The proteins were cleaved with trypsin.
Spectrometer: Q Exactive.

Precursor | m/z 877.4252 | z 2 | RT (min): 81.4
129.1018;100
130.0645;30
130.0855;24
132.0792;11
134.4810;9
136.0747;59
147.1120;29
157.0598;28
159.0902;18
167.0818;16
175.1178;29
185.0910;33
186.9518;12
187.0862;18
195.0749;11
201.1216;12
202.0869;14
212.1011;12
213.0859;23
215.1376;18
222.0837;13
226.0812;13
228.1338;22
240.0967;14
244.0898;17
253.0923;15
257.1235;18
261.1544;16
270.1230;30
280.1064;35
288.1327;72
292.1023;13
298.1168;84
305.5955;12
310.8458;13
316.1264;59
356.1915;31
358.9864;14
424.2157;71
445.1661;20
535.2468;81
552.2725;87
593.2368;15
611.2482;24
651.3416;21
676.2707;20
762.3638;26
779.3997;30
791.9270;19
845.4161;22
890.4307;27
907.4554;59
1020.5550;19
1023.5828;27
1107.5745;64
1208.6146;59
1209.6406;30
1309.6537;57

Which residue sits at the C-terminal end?
That is lysine (K).

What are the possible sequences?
{"EWETTSLQQVQYNK": "very high"}

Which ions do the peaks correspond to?
129.1018 y1-H2O; 130.0855 y1-NH3; 136.0747 Imm-Y; 147.1120 y1; 159.0902 Imm-W; 201.1216 internal SL; 228.1338 internal QV; 257.1235 internal QQ; 261.1544 y2; 288.1327 a2; 298.1168 b2-H2O; 316.1264 b2; 356.1915 internal QQV; 424.2157 y3; 445.1661 b3; 535.2468 y4-NH3; 552.2725 y4; 651.3416 y5; 762.3638 y6-NH3; 779.3997 y6; 890.4307 y7-NH3; 907.4554 y7; 1107.5745 y9; 1208.6146 y10; 1309.6537 y11

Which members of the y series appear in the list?
y1, y2, y3, y4, y5, y6, y7, y9, y10 and y11.

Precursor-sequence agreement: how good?
The mass error is +2.3 ppm, as the calculated m/z is 877.4232.

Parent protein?
ASZ1 (MEDL_65302, A0A8S3VJH8), residues 385 to 398.

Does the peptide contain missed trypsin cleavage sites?
The peptide contains none.